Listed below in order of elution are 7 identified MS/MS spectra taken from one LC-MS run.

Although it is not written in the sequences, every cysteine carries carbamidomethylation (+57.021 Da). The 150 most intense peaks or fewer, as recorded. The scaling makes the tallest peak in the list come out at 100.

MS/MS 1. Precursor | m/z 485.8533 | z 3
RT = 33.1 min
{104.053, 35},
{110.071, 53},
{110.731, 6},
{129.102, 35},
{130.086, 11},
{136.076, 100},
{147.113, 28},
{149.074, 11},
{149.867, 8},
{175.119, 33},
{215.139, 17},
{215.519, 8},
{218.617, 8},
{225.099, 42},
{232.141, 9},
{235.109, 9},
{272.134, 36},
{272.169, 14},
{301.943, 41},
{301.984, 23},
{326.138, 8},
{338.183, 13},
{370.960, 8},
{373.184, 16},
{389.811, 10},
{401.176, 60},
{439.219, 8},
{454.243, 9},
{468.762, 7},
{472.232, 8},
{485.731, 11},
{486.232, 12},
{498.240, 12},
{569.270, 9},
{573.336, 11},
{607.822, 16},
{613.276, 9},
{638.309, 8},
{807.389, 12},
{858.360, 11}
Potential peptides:
1) MCQEYMDHEGR, probability 0.90
Monoisotopic mass: 1454.5377 Da; Intensity explained: 32%
Labelled peaks: M immonium at 104.053, H immonium at 110.071, Y immonium at 136.076, y1 at 175.119, y2 at 232.141, y4 at 498.240, y5 at 613.276

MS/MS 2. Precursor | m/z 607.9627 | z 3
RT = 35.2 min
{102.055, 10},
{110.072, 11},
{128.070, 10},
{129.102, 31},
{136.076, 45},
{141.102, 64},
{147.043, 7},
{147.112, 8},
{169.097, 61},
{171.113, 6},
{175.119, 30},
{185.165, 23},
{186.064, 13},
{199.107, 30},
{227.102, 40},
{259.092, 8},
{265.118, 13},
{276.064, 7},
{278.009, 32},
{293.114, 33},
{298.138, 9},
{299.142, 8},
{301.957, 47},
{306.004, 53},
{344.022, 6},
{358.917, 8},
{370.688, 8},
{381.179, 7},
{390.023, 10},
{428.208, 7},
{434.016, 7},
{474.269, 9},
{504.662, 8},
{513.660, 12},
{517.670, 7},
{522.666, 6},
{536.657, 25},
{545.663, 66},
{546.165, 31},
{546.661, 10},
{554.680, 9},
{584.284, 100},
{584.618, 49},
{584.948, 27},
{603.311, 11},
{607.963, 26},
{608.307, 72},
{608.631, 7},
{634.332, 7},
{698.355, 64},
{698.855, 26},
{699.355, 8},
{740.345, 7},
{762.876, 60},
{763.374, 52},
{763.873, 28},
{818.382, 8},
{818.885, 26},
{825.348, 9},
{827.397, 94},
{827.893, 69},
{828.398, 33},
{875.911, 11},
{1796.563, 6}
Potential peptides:
1) APEEGALREEHEEAVR, probability 0.99
Monoisotopic mass: 1820.8653 Da; Intensity explained: 54%
Labelled peaks: E immonium at 102.055, H immonium at 110.072, a2 at 141.102, b2 at 169.097, y1 at 175.119, b3 at 298.138, y6²⁺ at 370.688, y4 at 474.269, y15³⁺ at 584.284, y15³⁺ 13C at 584.618, y15³⁺ 13C2 at 584.948, y5 at 603.311, precursor³⁺ at 607.963, y10²⁺ at 634.332, y12²⁺ at 698.355, y12²⁺ 13C at 698.855, y12²⁺ 13C2 at 699.355, y13²⁺ at 762.876, y13²⁺ 13C at 763.374, y13²⁺ 13C2 at 763.873, y14-H2O²⁺ at 818.382, y14-NH3²⁺ at 818.885, y14²⁺ at 827.397, y14²⁺ 13C at 827.893, y14²⁺ 13C2 at 828.398

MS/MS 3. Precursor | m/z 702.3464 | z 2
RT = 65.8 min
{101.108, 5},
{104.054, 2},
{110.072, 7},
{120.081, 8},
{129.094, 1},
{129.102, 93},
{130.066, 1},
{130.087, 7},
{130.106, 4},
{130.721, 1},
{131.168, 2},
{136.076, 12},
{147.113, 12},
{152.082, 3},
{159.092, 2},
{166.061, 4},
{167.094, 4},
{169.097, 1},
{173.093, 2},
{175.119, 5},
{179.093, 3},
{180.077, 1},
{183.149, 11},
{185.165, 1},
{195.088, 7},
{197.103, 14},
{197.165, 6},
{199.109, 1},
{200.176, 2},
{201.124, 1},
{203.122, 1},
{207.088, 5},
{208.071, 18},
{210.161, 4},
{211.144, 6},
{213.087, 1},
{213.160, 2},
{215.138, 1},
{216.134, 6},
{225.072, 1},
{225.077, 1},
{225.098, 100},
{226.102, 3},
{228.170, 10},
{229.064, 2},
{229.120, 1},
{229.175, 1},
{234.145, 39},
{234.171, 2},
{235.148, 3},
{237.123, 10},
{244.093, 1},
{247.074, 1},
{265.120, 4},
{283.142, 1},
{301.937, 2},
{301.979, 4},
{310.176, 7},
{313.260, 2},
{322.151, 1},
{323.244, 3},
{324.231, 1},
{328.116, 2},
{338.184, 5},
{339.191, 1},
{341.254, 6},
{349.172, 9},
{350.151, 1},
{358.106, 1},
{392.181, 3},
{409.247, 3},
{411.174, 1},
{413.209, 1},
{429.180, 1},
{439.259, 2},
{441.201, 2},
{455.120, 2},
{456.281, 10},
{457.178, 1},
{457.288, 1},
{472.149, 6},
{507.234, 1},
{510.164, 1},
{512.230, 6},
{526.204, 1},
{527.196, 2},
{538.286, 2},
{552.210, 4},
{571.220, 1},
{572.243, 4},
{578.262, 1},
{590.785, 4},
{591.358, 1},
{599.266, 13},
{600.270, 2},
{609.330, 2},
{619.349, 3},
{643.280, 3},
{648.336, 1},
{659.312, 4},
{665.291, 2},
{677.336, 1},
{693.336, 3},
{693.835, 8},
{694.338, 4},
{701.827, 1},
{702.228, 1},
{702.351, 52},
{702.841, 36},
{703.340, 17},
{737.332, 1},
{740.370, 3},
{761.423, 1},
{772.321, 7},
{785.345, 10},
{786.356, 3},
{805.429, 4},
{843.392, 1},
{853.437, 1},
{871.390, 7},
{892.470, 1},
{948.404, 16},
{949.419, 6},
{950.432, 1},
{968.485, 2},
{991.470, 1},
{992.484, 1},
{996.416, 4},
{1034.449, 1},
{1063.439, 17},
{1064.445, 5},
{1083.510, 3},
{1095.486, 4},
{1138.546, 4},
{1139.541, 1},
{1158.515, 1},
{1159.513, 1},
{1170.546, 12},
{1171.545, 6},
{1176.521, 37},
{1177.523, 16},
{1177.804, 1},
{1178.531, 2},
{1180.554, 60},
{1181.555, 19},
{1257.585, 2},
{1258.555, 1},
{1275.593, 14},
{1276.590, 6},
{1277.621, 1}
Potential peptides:
1) KVLDYWSYDSK, probability 0.99
Monoisotopic mass: 1402.6769 Da; Intensity explained: 45%
Labelled peaks: a1 at 101.108, y1-H2O at 129.102, y1-NH3 at 130.087, y1-H2O 13C at 130.106, Y immonium at 136.076, y1 at 147.113, W immonium at 159.092, a2 at 200.176, b2-H2O at 210.161, b2-NH3 at 211.144, y2-H2O at 216.134, b2 at 228.170, b2 13C at 229.175, y2 at 234.145, y2 13C at 235.148, b5²⁺ at 310.176, a3 at 313.260, b3-H2O at 323.244, b3-NH3 at 324.231, b3 at 341.254, y3 at 349.172, internal LDY at 392.181, b4-NH3 at 439.259, b4 at 456.281, b4 13C at 457.288, y4 at 512.230, internal DYWS at 552.210, internal LDYW at 578.262, y5 at 599.266, y5 13C at 600.270, b5 at 619.349, precursor-H2O²⁺ at 693.336, precursor-NH3²⁺ at 693.835, precursor-NH3²⁺ 13C at 694.338, y6 at 785.345, b6 at 805.429, y7 at 948.404, y8 at 1063.439, y8 13C at 1064.445, y9-H2O at 1158.515, y9-H2O 13C at 1159.513, b9 at 1170.546, b9 13C at 1171.545, y9 at 1176.521, y9 13C at 1177.523, y9 13C2 at 1178.531, b10 at 1257.585, y10-NH3 at 1258.555, y10 at 1275.593, y10 13C at 1276.590
Apparently also in the isolation window: SHPDDIMAEVYK, charge 2, m/z 702.82; its peaks: b2 at 225.098, b3 at 322.151, y3 at 409.247, y4 at 538.286, b6 at 665.291, y10 at 1180.554

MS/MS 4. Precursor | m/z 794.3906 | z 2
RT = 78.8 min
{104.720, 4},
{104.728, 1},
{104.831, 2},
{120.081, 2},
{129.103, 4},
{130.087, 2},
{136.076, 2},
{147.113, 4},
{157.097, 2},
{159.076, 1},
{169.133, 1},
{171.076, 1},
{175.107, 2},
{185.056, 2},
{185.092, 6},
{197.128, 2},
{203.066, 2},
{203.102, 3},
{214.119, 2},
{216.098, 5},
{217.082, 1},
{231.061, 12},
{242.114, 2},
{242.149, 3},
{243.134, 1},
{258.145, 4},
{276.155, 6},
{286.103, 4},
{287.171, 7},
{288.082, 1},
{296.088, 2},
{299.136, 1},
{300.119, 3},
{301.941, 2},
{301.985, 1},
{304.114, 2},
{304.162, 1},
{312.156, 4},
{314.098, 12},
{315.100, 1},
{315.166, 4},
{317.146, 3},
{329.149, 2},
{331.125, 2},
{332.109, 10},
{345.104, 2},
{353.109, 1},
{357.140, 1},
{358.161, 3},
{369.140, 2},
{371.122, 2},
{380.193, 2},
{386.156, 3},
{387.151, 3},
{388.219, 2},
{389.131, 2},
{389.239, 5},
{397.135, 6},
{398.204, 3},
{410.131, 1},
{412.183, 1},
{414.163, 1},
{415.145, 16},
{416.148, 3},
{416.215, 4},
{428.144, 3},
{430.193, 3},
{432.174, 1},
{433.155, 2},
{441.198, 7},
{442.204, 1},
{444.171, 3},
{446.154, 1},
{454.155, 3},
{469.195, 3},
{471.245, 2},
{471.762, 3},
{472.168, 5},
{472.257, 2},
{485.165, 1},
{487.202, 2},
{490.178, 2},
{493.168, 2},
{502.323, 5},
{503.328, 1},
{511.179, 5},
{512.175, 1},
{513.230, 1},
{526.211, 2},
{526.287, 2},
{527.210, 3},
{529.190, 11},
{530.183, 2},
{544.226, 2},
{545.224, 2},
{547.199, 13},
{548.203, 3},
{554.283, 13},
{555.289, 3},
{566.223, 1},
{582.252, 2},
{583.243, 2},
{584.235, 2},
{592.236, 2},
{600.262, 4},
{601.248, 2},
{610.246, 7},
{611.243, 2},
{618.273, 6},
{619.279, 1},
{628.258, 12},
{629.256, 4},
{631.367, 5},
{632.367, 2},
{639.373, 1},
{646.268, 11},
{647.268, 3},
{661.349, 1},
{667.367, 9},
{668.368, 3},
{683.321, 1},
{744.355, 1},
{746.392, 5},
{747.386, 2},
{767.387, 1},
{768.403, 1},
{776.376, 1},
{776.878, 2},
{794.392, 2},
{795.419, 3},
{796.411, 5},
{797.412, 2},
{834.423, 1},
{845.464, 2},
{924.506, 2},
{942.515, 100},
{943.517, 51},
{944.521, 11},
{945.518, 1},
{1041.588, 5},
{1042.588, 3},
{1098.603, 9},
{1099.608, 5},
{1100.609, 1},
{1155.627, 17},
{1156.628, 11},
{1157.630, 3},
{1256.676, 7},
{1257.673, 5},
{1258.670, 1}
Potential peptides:
1) DDTTGGVPVDELIEK, probability 0.99
Monoisotopic mass: 1586.7675 Da; Intensity explained: 74%
Labelled peaks: y1-H2O at 129.103, y1-NH3 at 130.087, y1 at 147.113, internal GV at 157.097, internal TG at 159.076, internal VP-CO at 169.133, internal TT-CO at 175.107, internal TT-H2O at 185.092, internal VP at 197.128, a2 at 203.066, internal TT at 203.102, internal GGV at 214.119, internal TGG at 216.098, internal DT at 217.082, b2 at 231.061, internal EL at 243.134, y2-H2O at 258.145, y2 at 276.155, a3 at 304.114, internal PVD at 312.156, b3-H2O at 314.098, b3-H2O 13C at 315.100, internal TGGV at 315.166, internal TTGG at 317.146, b3 at 332.109, internal DEL at 358.161, y3 at 389.239, b4-H2O at 415.145, b4-H2O 13C at 416.148, b4 at 433.155, internal PVDE at 441.198, internal PVDE 13C at 442.204, internal DELI at 471.245, y8²⁺ at 471.762, b5-H2O at 472.168, b5 at 490.178, y4 at 502.323, y4 13C at 503.328, b6-H2O at 529.190, b6 at 547.199, b6 13C at 548.203, internal PVDEL at 554.283, internal PVDEL 13C at 555.289, a7 at 618.273, a7 13C at 619.279, b7-H2O at 628.258, b7-H2O 13C at 629.256, y5 at 631.367, y5 13C at 632.367, b7 at 646.268, b7 13C at 647.268, internal PVDELI at 667.367, internal PVDELI 13C at 668.368, y6 at 746.392, precursor²⁺ at 794.392, y7 at 845.464, y8-H2O at 924.506, y8 at 942.515, y8 13C at 943.517, y8 13C2 at 944.521, y8 13C3 at 945.518, y9 at 1041.588, y9 13C at 1042.588, y10 at 1098.603, y10 13C at 1099.608, y10 13C2 at 1100.609, y11 at 1155.627, y11 13C at 1156.628, y11 13C2 at 1157.630, y12 at 1256.676, y12 13C at 1257.673, y12 13C2 at 1258.670

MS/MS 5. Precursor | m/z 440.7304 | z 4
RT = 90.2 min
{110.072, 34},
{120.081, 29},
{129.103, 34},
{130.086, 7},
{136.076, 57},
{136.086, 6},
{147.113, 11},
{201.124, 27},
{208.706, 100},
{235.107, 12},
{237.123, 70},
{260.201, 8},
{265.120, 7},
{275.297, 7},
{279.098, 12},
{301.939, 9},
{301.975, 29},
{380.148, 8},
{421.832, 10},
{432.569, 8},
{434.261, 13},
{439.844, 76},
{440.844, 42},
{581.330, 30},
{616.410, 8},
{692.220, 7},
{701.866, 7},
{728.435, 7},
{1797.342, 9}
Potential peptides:
1) TYDLLHADHLFSSLK, probability 0.90
Monoisotopic mass: 1758.8941 Da; Intensity explained: 52%
Labelled peaks: H immonium at 110.072, F immonium at 120.081, y1-H2O at 129.103, y1-NH3 at 130.086, Y immonium at 136.076, y1 at 147.113, internal SL at 201.124, internal FS at 235.107, a2 at 237.123, y2 at 260.201, b2 at 265.120, internal YD at 279.098, b3 at 380.148, y4 at 434.261, y5 at 581.330

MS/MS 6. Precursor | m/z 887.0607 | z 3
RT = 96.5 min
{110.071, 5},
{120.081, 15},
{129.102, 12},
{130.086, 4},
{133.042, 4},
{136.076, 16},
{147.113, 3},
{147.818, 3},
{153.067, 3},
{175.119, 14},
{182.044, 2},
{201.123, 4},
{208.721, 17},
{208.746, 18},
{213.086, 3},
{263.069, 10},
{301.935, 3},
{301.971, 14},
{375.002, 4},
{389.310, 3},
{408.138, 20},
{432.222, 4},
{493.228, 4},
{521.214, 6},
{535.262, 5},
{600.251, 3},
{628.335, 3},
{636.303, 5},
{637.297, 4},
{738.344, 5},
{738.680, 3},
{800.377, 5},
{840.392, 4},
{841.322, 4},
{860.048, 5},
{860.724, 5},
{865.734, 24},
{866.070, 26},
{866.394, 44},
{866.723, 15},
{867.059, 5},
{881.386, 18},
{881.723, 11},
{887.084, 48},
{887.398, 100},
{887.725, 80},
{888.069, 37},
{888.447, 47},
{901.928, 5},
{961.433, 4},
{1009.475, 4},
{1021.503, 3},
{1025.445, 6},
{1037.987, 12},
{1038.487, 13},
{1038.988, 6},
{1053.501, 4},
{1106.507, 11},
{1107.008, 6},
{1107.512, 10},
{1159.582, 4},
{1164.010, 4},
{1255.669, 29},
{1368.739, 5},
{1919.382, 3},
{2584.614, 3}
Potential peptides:
1) DM[+15.9949]ANHGQSGERPFYEFLESCLR, probability 0.90
Monoisotopic mass: 2658.1591 Da; Intensity explained: 21%; Taxon: Arabidopsis thaliana
Labelled peaks: H immonium at 110.071, F immonium at 120.081, C(cam) immonium at 133.042, Y immonium at 136.076, y1 at 175.119, b2 at 263.069, y4 at 535.262, b11²⁺ at 600.251, y12-NH3²⁺ at 800.377, precursor-NH3³⁺ at 881.386, precursor-NH3³⁺ 13C at 881.723, y14²⁺ at 901.928, y16²⁺ at 1009.475, y17²⁺ at 1037.987, y17²⁺ 13C at 1038.487, y17²⁺ 13C2 at 1038.988, y8 at 1053.501, y18²⁺ at 1106.507, y18²⁺ 13C at 1107.008, y18²⁺ 13C2 at 1107.512

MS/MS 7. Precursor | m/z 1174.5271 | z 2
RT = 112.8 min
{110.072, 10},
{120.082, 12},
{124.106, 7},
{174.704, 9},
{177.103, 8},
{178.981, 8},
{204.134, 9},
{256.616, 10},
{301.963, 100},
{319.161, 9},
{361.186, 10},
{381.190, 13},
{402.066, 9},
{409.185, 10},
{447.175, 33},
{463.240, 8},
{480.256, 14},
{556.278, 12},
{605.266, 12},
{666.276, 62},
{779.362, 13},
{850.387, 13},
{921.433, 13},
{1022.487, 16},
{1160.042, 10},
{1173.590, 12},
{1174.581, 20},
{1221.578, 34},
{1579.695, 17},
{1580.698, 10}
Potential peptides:
1) GFGFVNFNDEGAATAAISEMDGK, probability 0.90
Monoisotopic mass: 2347.0427 Da; Intensity explained: 47%
Labelled peaks: F immonium at 120.082, a2 at 177.103, y2 at 204.134, y3 at 319.161, internal FVN at 361.186, a4 at 381.190, b4 at 409.185, b6-NH3 at 605.266, y6 at 666.276, y7 at 779.362, y9 at 921.433, y10 at 1022.487, y13 at 1221.578, y16 at 1579.695, y16 13C at 1580.698

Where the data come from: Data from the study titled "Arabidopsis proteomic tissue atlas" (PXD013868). Sample species: Arabidopsis thaliana. Sample details: strain: Columbia-0; genotype: wild type. Enzymatic digestion was performed using trypsin. Fragmentation: HCD; instrument: Q Exactive HF.